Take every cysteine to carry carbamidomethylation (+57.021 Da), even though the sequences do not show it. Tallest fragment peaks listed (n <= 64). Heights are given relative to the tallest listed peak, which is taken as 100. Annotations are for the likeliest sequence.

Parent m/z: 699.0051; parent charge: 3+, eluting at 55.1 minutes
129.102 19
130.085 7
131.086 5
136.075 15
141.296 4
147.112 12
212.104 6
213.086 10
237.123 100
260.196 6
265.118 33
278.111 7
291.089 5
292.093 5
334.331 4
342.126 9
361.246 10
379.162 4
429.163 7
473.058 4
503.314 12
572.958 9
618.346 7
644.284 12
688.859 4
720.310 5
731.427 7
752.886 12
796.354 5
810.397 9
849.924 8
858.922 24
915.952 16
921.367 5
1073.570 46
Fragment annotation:
mz,ion
129.102,y1-H2O
130.085,y1-NH3
136.075,immonium Y
147.112,y1
212.104,int(NP)
213.086,int(PD)
237.123,a2
260.196,y2
265.118,b2
278.111,int(YN)
342.126,int(PDE)
361.246,y3
379.162,b3
429.163,int(PDES)
503.314,y5
618.346,y6
644.284,int(PDESSK)
731.427,y7
752.886,y14(2+)
810.397,y15(2+)
849.924,y16-H2O(2+)
858.922,y16(2+)
915.952,y17(2+)
1073.570,y10
Candidate sequences:
1. TYNPDESSKPNMIDAATLK | 99%
Mods: none
Chemical formula: C89H143N23O33S
Share of listed intensity explained: 88%
Backbone bonds with an ion: 11 of 18
Source protein: Fibrinogen gamma chain (FGG, P02679)
Location: 93-111
Protein's organism: Homo sapiens
Measured neutral mass: 2093.993 Da
Residues whose order the peaks leave open: T1-Y2, E6-K9, P10-M12

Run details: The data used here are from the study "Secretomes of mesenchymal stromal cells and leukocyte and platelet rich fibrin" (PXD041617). Species sampled: Homo sapiens. Conditioned media (48 h supplement-free culture or L-PRF), 3 kDa ultrafiltration, BCA assay, 10 µg protein trypsin digested; 0.5 µg peptides on Ultimate 3000 nano-LC with Orbitrap Exploris 480, label-free quantitation. Proteins were subjected to digestion with trypsin. The technique used to fragment the peptides was HCD.